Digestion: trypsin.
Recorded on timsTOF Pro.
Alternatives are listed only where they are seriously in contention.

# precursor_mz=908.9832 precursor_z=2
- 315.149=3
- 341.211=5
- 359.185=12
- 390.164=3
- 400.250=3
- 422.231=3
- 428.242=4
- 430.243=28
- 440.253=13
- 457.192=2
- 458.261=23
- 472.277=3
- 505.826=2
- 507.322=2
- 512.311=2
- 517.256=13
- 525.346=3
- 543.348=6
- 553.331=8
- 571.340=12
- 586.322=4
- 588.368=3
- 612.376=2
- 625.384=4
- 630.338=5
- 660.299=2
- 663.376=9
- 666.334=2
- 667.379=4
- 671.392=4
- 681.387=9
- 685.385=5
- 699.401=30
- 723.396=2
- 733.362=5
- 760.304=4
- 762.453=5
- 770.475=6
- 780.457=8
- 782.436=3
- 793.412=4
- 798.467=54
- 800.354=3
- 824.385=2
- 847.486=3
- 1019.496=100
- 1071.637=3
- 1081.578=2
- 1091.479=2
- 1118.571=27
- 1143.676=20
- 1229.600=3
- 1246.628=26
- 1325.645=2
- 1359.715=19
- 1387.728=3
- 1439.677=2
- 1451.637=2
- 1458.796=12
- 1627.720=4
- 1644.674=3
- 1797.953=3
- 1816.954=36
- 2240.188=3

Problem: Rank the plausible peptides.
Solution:
1) STGLVIQVPEYLSPGEK (prob. 99%)

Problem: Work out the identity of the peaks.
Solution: int. PEY 390.164 | b_5-H2O 440.253 | b_5 458.261 | y_5 517.256 | a_6 543.348 | b_6-H2O 553.331 | b_6 571.340 | y_6 630.338 | b_7-H2O 681.387 | b_7 699.401 | a_8 770.475 | b_8-H2O 780.457 | y_7 793.412 | b_8 798.467 | y_9 1019.496 | y_10 1118.571 | y_11-NH3 1229.600 | y_11 1246.628 | y_12 1359.715 | b_13 1387.728 | y_13 1458.796 | prec 1816.954